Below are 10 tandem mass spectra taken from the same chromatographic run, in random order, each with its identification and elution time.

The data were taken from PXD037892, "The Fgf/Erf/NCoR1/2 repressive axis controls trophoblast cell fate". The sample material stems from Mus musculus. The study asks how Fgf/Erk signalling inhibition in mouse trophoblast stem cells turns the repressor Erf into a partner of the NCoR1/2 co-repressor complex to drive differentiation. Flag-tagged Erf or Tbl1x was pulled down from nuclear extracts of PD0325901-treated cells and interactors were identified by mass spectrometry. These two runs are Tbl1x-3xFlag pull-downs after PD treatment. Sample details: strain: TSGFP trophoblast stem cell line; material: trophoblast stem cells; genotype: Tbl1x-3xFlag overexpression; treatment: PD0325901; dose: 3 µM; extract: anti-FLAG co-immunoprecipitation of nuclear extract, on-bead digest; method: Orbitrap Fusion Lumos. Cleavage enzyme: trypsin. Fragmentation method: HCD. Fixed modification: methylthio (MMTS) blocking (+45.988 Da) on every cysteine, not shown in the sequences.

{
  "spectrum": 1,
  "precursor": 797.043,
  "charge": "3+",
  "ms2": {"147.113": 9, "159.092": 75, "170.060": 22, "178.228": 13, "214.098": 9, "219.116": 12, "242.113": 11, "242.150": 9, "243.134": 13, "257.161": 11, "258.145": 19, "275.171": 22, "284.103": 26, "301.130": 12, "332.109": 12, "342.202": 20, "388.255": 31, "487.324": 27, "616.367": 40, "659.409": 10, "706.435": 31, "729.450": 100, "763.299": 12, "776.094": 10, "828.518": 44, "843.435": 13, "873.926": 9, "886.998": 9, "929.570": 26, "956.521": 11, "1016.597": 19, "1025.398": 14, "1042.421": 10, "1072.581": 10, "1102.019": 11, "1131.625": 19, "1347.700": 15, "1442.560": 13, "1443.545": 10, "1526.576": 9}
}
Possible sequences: {"WNENVHCLSEDSTVLEVLQK": 0.99}
Identified fragments: 147.113 [y1], 159.092 [immonium W], 242.150 [internal-LQ], 243.134 [internal-LE], 257.161 [y2-H2O], 258.145 [y2-NH3], 275.171 [y2], 284.103 [b2-NH3], 301.130 [b2], 332.109 [internal-SED], 342.202 [internal-VLE], 388.255 [y3], 487.324 [y4], 616.367 [y5], 729.450 [y6], 828.518 [y7], 873.926 [y15^2], 929.570 [y8], 1016.597 [y9], 1025.398 [b8-NH3], 1042.421 [b8], 1102.019 [y19^2], 1131.625 [y10], 1347.700 [y12]
Elution time: 149.2 minutes

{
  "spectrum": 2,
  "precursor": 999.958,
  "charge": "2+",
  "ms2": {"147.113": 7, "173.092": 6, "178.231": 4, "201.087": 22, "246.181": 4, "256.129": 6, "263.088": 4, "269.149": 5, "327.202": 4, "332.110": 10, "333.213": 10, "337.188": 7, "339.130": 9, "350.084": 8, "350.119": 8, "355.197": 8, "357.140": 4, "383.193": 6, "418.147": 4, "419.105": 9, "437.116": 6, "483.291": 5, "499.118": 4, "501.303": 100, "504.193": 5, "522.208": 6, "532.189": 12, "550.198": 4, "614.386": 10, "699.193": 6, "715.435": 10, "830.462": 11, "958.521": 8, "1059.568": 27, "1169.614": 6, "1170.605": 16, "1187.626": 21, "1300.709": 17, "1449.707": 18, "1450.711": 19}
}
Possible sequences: {"AECSLCIQTQDTLPASVK": 0.99}
Identified fragments: 147.113 [y1], 173.092 [a2], 201.087 [b2], 246.181 [y2], 256.129 [internal-PAS], 263.088 [internal-LC], 332.110 [internal-CSL-H2O], 333.213 [y3], 350.084 [b3], 350.119 [internal-CSL], 355.197 [internal-PASV], 419.105 [b4-H2O], 437.116 [b4], 483.291 [y5-H2O], 499.118 [internal-CSLC], 501.303 [y5], 522.208 [a5], 532.189 [b5-H2O], 550.198 [b5], 614.386 [y6], 699.193 [b6], 715.435 [y7], 830.462 [y8], 958.521 [y9], 1059.568 [y10], 1169.614 [y11-H2O], 1170.605 [y11-NH3], 1187.626 [y11], 1300.709 [y12], 1449.707 [y13], 1450.711 [y13 M+1]
Elution time: 147.2 minutes

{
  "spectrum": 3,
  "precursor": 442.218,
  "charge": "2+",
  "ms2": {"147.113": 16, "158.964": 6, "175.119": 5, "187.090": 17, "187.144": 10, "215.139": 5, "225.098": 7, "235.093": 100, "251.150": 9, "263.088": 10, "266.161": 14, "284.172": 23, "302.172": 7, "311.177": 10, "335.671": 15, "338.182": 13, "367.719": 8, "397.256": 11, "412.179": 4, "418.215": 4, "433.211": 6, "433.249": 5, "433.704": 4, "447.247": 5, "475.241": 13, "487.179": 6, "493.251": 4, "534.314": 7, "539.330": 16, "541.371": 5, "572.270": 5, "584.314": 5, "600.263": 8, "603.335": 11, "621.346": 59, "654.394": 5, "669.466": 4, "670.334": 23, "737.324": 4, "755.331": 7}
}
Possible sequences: {"CISHLHK": 0.99}
Identified fragments: 147.113 [y1], 225.098 [internal-SH], 235.093 [a2], 251.150 [internal-HL], 263.088 [b2], 266.161 [y2-H2O], 284.172 [y2], 302.172 [y5-H2O^2], 311.177 [y5^2], 338.182 [internal-ISH], 367.719 [y6^2], 397.256 [y3], 433.211 [p-H2O^2], 433.704 [p-NH3^2], 475.241 [internal-SHLH], 487.179 [b4], 534.314 [y4], 572.270 [a5], 600.263 [b5], 603.335 [y5-H2O], 621.346 [y5], 737.324 [b6]
Elution time: 16.9 minutes

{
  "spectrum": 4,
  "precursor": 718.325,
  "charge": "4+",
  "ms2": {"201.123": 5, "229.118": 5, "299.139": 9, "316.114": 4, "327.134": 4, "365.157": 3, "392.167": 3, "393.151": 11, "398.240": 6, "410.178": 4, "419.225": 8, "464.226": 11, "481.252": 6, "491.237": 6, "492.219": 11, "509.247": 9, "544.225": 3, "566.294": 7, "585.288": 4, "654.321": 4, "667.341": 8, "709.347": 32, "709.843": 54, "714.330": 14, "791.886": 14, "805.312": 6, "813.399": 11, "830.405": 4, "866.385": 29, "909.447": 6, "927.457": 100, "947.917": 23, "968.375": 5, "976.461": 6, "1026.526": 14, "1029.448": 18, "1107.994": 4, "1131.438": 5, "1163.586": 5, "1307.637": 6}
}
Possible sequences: {"VEAEDLGVYYCFQGSHVPYTFGGGTK": 0.99}
Identified fragments: 201.123 [a2], 229.118 [b2], 299.139 [internal-YY-CO], 316.114 [internal-AED], 327.134 [internal-YY], 410.178 [internal-QGSH], 419.225 [y5], 544.225 [b5], 566.294 [y6], 654.321 [y13^2], 667.341 [y7], 709.347 [y14-H2O^2], 709.843 [y14-NH3^2], 714.330 [b7], 791.886 [y15^2], 813.399 [b8], 830.405 [y8], 866.385 [y16^2], 909.447 [y9-H2O], 927.457 [y9], 947.917 [y17^2], 976.461 [b9], 1026.526 [y10], 1029.448 [y18^2], 1163.586 [y11], 1307.637 [y13]
Elution time: 164.8 minutes

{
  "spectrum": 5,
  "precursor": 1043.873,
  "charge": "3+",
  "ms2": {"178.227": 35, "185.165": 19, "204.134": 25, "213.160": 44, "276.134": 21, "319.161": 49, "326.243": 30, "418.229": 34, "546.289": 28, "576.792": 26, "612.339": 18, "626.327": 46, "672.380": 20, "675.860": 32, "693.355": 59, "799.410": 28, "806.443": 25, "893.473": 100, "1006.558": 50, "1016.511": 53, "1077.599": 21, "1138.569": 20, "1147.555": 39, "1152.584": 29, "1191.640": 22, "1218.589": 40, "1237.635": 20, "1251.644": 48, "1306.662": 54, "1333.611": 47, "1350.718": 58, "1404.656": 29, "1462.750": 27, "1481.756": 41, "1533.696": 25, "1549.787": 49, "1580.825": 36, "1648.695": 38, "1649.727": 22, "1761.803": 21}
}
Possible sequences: {"ISSVQFHPGAQVVMVSGVDNAISLFQVDGK": 0.99}
Identified fragments: 204.134 [y2], 276.134 [internal-QF], 319.161 [y3], 418.229 [y4], 546.289 [y5], 576.792 [b11^2], 626.327 [b12^2], 675.860 [b13^2], 693.355 [y6], 799.410 [b7], 806.443 [y7], 893.473 [y8], 1006.558 [y9], 1077.599 [y10], 1152.584 [b11], 1191.640 [y11], 1251.644 [b12], 1306.662 [y12], 1350.718 [b13], 1462.750 [y14], 1481.756 [b14], 1549.787 [y15], 1580.825 [b15]
Likely co-fragmented peptide: LVILDEADAMTQDAQNALR, charge 2, m/z 1044.03; its peaks: 213.160 [b2], 326.243 [b3], 672.380 [y6], 1016.511 [y9], 1147.555 [y10], 1218.589 [y11], 1333.611 [y12], 1404.656 [y13], 1533.696 [y14], 1761.803 [y16]
Elution time: 172.2 minutes

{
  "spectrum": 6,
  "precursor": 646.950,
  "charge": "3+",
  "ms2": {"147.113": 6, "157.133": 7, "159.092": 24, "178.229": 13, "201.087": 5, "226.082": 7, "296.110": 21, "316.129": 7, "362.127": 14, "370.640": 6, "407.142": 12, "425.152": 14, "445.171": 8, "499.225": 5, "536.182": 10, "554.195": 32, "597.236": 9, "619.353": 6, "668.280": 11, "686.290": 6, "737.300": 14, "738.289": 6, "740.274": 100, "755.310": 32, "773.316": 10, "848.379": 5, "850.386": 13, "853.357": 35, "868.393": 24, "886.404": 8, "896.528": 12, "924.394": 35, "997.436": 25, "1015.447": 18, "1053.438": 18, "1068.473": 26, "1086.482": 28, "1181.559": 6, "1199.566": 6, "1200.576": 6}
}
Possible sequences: {"ENSFHASIEAIWEECK": 0.99}
Identified fragments: 147.113 [y1], 159.092 [immonium W], 201.087 [internal-EA], 226.082 [b2-H2O], 296.110 [y2], 316.129 [internal-WE], 362.127 [y5-NH3^2], 370.640 [y5^2], 407.142 [y3-H2O], 425.152 [y3], 445.171 [internal-WEE], 499.225 [b9-H2O^2], 536.182 [y4-H2O], 554.195 [y4], 597.236 [b5-H2O], 668.280 [b6-H2O], 686.290 [b6], 740.274 [y5], 755.310 [b7-H2O], 773.316 [b7], 848.379 [y14^2], 853.357 [y6], 868.393 [b8-H2O], 886.404 [b8], 924.394 [y7], 997.436 [b9-H2O], 1015.447 [b9], 1053.438 [y8], 1068.473 [b10-H2O], 1086.482 [b10], 1181.559 [b11-H2O], 1199.566 [b11], 1200.576 [b11 M+1]
Elution time: 167.2 minutes

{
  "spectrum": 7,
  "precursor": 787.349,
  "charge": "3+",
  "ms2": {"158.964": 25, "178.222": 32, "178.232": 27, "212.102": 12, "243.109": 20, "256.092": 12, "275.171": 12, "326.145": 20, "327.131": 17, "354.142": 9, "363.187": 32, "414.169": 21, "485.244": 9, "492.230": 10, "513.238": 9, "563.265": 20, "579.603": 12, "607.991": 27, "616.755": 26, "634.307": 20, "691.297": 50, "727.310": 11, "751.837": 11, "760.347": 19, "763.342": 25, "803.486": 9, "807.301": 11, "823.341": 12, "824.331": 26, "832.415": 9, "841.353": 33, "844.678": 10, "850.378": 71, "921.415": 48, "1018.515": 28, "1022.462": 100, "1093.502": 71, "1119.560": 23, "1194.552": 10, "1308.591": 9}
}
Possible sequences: {"QGGQGNANNPNNTATASEAAESEK": 0.99}
Identified fragments: 212.102 [internal-NP], 243.109 [b3], 326.145 [internal-NNP], 354.142 [b4-NH3], 363.187 [y3], 414.169 [internal-NANN], 492.230 [y4], 563.265 [y5], 634.307 [y6], 727.310 [b8], 751.837 [y15-NH3^2], 760.347 [y15^2], 763.342 [y7], 823.341 [b9-H2O], 824.331 [b9-NH3], 841.353 [b9], 850.378 [y8], 921.415 [y9], 1022.462 [y10], 1093.502 [y11], 1194.552 [y12], 1308.591 [y13]
Elution time: 43.9 minutes

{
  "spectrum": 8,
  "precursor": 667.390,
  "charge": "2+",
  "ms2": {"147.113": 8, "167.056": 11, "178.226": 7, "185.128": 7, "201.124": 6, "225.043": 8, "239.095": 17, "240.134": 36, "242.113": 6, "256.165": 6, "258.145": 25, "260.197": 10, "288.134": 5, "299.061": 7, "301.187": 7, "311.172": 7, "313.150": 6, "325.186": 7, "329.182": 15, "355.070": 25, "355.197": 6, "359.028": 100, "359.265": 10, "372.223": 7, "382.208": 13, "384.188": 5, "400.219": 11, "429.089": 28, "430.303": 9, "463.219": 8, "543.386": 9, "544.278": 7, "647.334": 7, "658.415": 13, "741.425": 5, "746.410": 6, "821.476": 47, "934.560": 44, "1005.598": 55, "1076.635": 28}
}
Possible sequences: {"GSLAALYDLAVLK": 0.99}
Identified fragments: 147.113 [y1], 185.128 [internal-LA], 201.124 [internal-SL], 240.134 [b3-H2O], 256.165 [internal-LAA], 258.145 [b3], 260.197 [y2], 301.187 [a4], 311.172 [b4-H2O], 329.182 [b4], 359.265 [y3], 372.223 [a5], 382.208 [b5-H2O], 400.219 [b5], 430.303 [y4], 463.219 [internal-ALYD], 543.386 [y5], 658.415 [y6], 821.476 [y7], 934.560 [y8], 1005.598 [y9], 1076.635 [y10]
Elution time: 164.4 minutes

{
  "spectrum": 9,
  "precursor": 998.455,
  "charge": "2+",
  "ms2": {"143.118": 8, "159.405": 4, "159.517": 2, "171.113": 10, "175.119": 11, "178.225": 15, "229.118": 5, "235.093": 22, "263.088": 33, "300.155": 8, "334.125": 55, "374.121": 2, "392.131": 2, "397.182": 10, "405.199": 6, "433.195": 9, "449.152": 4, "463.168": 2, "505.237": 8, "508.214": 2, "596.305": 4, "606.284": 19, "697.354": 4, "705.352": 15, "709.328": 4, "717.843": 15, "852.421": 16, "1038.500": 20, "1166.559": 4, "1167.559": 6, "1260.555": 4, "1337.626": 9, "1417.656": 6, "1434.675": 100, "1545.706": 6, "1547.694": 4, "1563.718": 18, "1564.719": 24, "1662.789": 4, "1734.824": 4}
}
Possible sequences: {"CIAVEPGNQWFVTGSADR": 0.99}
Identified fragments: 143.118 [internal-AV-CO], 171.113 [internal-AV], 175.119 [y1], 229.118 [internal-VE], 235.093 [a2], 263.088 [b2], 300.155 [internal-AVE], 334.125 [b3], 397.182 [internal-PGNQ], 405.199 [a4], 433.195 [b4], 505.237 [y5], 606.284 [y6], 705.352 [y7], 709.328 [y13-NH3^2], 717.843 [y13^2], 852.421 [y8], 1038.500 [y9], 1166.559 [y10], 1337.626 [y12], 1417.656 [y13-NH3], 1434.675 [y13], 1545.706 [y14-H2O], 1563.718 [y14], 1564.719 [y14 M+1], 1662.789 [y15]
Elution time: 143.5 minutes

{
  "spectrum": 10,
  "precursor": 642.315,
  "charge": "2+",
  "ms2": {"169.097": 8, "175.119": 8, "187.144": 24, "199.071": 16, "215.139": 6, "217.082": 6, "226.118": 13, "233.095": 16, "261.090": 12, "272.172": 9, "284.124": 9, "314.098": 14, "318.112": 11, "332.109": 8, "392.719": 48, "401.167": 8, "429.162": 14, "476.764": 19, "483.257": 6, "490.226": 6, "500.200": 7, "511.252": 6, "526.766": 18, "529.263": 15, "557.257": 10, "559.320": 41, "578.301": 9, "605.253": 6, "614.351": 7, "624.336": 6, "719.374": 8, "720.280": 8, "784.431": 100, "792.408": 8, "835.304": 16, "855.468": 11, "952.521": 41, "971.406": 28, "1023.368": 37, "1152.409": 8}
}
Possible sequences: {"DTDPAPQPSVTR": 0.99}
Identified fragments: 169.097 [internal-PA], 175.119 [y1], 199.071 [b2-H2O], 217.082 [b2], 226.118 [internal-PQ], 284.124 [internal-DPA], 314.098 [b3-H2O], 332.109 [b3], 392.719 [y7^2], 401.167 [a4], 429.162 [b4], 476.764 [y9^2], 500.200 [b5], 559.320 [y5], 784.431 [y7], 855.468 [y8], 952.521 [y9]
Likely co-fragmented peptide: MEGMDDDAEDR, charge 2, m/z 642.23; its peaks: 261.090 [b2], 318.112 [b3], 490.226 [y4], 605.253 [y5], 720.280 [y6], 835.304 [y7], 1023.368 [y9], 1152.409 [y10]
Elution time: 51.7 minutes